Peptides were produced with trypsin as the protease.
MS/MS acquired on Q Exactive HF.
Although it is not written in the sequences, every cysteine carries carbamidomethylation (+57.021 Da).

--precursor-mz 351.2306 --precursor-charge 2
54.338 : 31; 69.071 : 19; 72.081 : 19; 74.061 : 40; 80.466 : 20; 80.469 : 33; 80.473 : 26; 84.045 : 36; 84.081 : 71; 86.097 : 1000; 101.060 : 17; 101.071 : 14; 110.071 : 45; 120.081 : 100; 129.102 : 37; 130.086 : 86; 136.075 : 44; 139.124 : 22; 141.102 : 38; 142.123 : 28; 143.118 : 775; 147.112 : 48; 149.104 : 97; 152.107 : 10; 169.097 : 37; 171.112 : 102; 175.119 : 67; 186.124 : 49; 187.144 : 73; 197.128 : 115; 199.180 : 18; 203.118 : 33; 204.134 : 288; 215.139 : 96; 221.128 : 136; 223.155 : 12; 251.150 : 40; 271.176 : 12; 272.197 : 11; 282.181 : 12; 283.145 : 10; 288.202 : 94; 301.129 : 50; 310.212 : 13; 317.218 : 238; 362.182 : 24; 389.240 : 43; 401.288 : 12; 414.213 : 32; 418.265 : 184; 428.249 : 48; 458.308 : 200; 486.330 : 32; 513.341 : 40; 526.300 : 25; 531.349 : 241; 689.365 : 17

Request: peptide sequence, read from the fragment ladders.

Given a precursor m/z of 351.2306 and a charge of 2+, the neutral mass equals 700.447 Da.

The y ions, taken from the C-terminus, build up from water plus a proton (19.018):
y1 147.112: +128.094 = K
y2 204.134: +57.022 = G
y3 317.218: +113.084 = L/I
y4 418.265: +101.047 = T
y5 531.349: +113.084 = L/I
Last y ion to MH+: 170.10 = possibly A + V, or G + L/I (order not shown)

Together the steps give (170.10 Da)LTLGK, with each open stretch written as its mass. Mass does not tell L from I, so L stands for either.

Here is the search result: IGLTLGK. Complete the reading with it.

- IG: calculated 170.106, observed 170.10
Total: 700.448 Da calculated, 700.447 Da from the precursor.

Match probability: 0.99
Fragment ions: L/I immonium 86.097; a2 143.118; y2 204.134; y5 531.349; y3 317.218; y4 418.265; internal LT-H2O 197.128; b2 171.112; internal LT 215.139; y1-NH3 130.086; internal LT-CO 187.144; K-NH3 immonium 84.081; y2-H2O 186.124; y1 147.112; T immonium 74.061; y5-H2O 513.341; y1-H2O 129.102